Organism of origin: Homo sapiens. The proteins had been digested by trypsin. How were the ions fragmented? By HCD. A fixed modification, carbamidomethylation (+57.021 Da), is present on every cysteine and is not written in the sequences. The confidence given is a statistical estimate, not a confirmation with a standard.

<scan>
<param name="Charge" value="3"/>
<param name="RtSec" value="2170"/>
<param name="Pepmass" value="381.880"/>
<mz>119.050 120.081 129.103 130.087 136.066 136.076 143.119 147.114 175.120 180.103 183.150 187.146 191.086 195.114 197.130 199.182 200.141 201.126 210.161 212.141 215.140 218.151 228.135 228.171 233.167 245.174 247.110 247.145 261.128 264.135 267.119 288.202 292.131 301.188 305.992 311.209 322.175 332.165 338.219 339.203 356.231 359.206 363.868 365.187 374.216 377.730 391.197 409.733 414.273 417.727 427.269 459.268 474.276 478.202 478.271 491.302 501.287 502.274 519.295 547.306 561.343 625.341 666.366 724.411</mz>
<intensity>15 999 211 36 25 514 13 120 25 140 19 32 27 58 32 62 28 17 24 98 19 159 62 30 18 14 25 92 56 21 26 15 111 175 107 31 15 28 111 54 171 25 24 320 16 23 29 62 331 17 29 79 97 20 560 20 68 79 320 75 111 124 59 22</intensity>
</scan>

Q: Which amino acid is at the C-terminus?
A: Lysine, i.e. K.

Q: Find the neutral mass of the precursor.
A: By the relation M = (m/z − 1.00728) × 3, M is 1142.618 Da.

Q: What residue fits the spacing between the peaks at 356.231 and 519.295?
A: The gap comes to 163.064. The residue that fits is tyrosine (Y), residue mass 163.063.

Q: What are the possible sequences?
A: KVQYFLM[+15.9949]AK
Posterior probability: 99%

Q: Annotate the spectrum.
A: 120.081: imm F | 129.103: y1-H2O | 130.087: y1-NH3 | 136.076: imm Y | 147.114: y1 | 200.141: y2-H2O | 201.126: y2-NH3 | 210.161: b2-H2O | 218.151: y2 | 228.135: internal VQ | 228.171: b2 | 261.128: internal LM[+15.9949] | 264.135: internal QY-CO | 292.131: internal QY | 301.188: y3-CH4SO | 332.165: internal LM[+15.9949]A | 338.219: b3-H2O | 339.203: b3-NH3 | 356.231: b3 | 365.187: y3 | 391.197: internal VQY | 414.273: y4-CH4SO | 478.271: y4 | 491.302: a4 | 501.287: b4-H2O | 502.274: b4-NH3 | 519.295: b4 | 561.343: y5-CH4SO | 625.341: y5 | 666.366: b5 | 724.411: y6-CH4SO